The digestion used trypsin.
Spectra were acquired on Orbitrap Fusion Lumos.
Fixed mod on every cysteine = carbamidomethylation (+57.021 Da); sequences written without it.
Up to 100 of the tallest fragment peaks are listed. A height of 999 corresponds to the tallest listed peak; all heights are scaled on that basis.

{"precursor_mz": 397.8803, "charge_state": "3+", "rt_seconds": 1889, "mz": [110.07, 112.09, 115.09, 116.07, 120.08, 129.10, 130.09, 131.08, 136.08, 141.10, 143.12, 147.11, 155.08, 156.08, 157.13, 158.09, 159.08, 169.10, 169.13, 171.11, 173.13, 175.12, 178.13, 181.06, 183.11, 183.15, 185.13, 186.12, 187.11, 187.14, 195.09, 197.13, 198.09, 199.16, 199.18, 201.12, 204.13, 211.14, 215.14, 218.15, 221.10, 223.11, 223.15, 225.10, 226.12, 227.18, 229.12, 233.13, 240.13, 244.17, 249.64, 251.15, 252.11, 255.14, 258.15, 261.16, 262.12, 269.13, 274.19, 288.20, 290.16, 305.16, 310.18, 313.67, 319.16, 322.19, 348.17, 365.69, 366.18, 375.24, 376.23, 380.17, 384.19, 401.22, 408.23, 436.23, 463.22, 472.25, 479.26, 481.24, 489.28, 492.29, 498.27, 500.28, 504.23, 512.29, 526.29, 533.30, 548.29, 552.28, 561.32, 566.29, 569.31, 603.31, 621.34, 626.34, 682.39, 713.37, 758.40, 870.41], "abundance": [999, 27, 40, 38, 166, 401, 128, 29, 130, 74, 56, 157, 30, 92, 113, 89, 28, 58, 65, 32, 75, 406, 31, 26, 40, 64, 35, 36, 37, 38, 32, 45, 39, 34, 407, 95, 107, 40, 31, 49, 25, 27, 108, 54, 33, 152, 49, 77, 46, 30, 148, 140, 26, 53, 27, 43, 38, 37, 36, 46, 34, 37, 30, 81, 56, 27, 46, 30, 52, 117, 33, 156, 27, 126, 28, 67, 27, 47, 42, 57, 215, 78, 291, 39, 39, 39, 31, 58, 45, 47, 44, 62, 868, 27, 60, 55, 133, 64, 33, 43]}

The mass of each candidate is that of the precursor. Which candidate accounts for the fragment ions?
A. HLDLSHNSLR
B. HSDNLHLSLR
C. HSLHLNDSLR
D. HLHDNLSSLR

A fits best. Matches (b and y ions) = 12 for A, 4 for B, 4 for C and 5 for D.

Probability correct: 99%
Interpreted peaks: 110.07 immonium H; 175.12 y1; 489.28 y4; 251.15 b2; 375.24 y3; 223.15 a2; 158.09 y1-17; 313.67 y5^2+; 713.37 y6; 566.29 b5; 626.34 y5; 366.18 b3; 472.25 y4-17; 288.20 y2; 240.13 b4^2+; 348.17 b3-18; 548.29 b5-18; 479.26 b4; 305.16 y5-17^2+; 112.09 immonium R-17